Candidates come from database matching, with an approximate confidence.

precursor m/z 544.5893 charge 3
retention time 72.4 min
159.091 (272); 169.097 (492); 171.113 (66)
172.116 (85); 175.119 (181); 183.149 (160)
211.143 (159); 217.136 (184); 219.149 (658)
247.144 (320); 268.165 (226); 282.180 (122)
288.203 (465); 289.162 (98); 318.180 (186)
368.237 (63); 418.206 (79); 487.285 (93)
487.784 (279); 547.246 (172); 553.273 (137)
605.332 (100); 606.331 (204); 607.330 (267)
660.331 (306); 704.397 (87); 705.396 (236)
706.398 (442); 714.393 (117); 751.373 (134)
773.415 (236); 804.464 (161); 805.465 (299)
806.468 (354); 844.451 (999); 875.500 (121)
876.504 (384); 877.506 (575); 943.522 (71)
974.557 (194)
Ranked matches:
- MIDAYTWPTPN[Deamidated]GHK	less likely, 30%
Neutral mass: 1630.746 Da
Peaks accounted for: imm(W) (159.091) | a(2) (217.136) | y(5) (553.273) | y(7) (751.373)

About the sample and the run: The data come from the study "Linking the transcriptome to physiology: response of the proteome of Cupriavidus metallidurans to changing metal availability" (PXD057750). Taxonomy: Cupriavidus metallidurans CH34. Peptides were produced with trypsin as the protease. Run on Orbitrap Exploris 480, fragmented with HCD.